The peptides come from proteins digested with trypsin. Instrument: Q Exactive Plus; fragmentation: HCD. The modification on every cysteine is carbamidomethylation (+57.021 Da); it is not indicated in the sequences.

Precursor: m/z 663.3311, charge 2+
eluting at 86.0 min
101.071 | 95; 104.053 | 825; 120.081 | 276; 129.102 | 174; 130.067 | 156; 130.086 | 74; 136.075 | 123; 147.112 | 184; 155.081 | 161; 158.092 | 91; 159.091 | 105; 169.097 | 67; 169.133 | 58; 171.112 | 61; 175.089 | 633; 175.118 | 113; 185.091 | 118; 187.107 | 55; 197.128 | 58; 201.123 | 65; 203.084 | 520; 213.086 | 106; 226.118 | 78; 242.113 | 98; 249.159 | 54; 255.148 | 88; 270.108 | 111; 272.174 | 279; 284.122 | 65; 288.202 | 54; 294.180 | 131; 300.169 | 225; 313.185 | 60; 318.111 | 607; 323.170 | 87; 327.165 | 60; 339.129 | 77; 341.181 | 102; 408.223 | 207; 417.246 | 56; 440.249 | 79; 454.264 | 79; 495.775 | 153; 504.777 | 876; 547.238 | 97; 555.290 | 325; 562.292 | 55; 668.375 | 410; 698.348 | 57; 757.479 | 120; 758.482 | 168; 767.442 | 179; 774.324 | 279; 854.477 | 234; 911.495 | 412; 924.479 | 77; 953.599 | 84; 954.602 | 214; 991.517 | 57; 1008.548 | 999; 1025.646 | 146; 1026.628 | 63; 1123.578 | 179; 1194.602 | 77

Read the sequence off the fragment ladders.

In neutral form, the 2+ precursor at m/z 663.3311 has a mass of 1324.648 Da.

y ions read from the C-terminal end; the starting point is water plus a proton (19.018):
y1 147.112: +128.094 = K
y2 294.180: +147.068 = F
y3 408.223: +114.043 = N
y4 555.290: +147.067 = F
y5 668.375: +113.085 = L/I
y6 767.442: +99.067 = V
y7 854.477: +87.035 = S
y8 911.495: +57.018 = G
y9 1008.548: +97.053 = P
y10 1123.578: +115.030 = D
y11 1194.602: +71.024 = A
MH+ - last y ion: 131.05 = M

In the b series, reading runs from the N-terminus and begins at a proton (1.007):
b2 203.084: +202.077 = possibly A + M, or D + S, or T + T
b3 318.111: +115.027 = D

Match = MADPGSVLFNFK, mass (calc.) = 1324.649 Da. The masses do not tell L from I, so that choice is not read from the ladders.

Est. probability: 0.99
Interpreted peaks: 104.053 imm(M) | 120.081 imm(F) | 129.102 y1-H2O | 130.086 y1-NH3 | 147.112 y1 | 155.081 internal PG | 169.097 internal SV-H2O | 175.089 a2 | 185.091 internal DP-CO | 187.107 internal SV | 203.084 b2 | 213.086 internal DP | 242.113 internal PGS | 270.108 internal DPG | 284.122 internal ADP | 294.180 y2 | 318.111 b3 | 341.181 internal PGSV | 408.223 y3 | 454.264 internal PGSVL | 495.775 y9-H2O^2 | 504.777 y9^2 | 555.290 y4 | 562.292 y10^2 | 668.375 y5 | 767.442 y6 | 854.477 y7 | 911.495 y8 | 991.517 y9-NH3 | 1008.548 y9 | 1123.578 y10 | 1194.602 y11